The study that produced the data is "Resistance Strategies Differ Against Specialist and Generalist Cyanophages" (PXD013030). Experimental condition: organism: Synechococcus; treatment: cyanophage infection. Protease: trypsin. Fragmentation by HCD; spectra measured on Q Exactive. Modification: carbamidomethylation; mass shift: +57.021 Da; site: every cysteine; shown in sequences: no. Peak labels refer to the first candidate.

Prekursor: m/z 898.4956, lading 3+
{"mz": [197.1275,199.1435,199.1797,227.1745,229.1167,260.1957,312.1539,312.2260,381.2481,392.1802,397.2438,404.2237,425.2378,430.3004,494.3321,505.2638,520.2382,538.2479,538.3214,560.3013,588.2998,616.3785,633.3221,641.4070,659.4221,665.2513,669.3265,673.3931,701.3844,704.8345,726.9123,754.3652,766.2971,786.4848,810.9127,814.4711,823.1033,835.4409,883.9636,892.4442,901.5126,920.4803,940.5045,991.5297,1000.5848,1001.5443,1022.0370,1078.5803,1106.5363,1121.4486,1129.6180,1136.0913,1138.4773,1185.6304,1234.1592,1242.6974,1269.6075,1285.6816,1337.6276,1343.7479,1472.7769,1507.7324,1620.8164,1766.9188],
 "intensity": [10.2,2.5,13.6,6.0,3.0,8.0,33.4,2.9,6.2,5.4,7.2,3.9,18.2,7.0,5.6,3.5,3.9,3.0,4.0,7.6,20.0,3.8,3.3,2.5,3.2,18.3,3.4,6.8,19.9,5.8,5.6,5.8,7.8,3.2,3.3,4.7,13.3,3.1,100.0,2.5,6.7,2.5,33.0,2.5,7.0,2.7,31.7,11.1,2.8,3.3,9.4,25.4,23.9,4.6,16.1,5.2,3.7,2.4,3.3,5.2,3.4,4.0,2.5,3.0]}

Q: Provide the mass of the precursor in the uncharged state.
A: M = (m/z − 1.00728) × 3 = 2692.465 Da.

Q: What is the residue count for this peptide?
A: Residue count: 24.

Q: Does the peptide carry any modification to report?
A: No reportable modification.

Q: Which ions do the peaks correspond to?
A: y2 at 260.1957 | y4 at 430.3004 | y13^2 at 726.9123 | y15^2 at 835.4409 | y16 at 1766.9188 | y16^2 at 883.9636 | y17^2 at 940.5045 | y18^2 at 1022.0370 | y19^2 at 1078.5803 | y20^2 at 1136.0913 | y21^2 at 1185.6304 | y22^2 at 1234.1592 | y22^3 at 823.1033 | b2 at 227.1745 | b5 at 538.3214 | b7 at 814.4711 | b18^2 at 1001.5443 | a2 at 199.1797 | int. PV at 197.1275 | int. DL at 229.1167 | int. PVD at 312.1539 | int. DLY at 392.1802 | int. IPVD at 425.2378 | int. DLYL at 505.2638 | int. PVDLY at 588.2998 | int. PVDLYL at 701.3844

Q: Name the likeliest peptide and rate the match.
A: LIPVDLYLPGCPPRPEAIFDAVIK
ID confidence: high